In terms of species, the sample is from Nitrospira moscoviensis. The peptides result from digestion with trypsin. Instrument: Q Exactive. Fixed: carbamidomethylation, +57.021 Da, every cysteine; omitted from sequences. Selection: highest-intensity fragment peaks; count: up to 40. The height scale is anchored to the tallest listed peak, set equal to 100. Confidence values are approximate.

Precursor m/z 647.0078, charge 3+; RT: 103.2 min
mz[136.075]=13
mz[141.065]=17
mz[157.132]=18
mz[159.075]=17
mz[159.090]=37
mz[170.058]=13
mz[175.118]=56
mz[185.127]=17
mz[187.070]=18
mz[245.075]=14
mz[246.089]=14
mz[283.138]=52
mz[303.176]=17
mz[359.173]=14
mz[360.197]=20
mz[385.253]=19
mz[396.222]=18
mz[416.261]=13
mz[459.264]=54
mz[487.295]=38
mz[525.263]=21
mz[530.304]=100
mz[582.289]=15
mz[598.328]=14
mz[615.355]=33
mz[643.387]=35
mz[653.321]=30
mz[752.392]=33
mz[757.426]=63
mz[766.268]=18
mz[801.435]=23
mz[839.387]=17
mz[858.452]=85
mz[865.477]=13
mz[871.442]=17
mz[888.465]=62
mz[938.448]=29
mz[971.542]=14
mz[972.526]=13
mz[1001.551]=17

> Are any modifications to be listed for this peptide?
Negative.

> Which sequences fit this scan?
ADPGQIEQVIMNLAVNAR
ID confidence: 90%

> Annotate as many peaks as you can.
y1 175.118; y3 360.197; y4 459.264; y5 530.304; y6 643.387; y7 757.426; y8 888.465; y9 1001.551; b2 187.070; b6 582.289; b8 839.387; b9 938.448; y8-NH3 871.442; a2 159.075; int. LA-CO 157.132; int. LA 185.127; int. MN 246.089; int. PGQ 283.138; int. IMN 359.173; int. PGQI 396.222; int. PGQIE 525.263; int. PGQIEQ 653.321

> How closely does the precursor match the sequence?
Compared with the calculated m/z (647.0070), the error amounts to +1.2 ppm.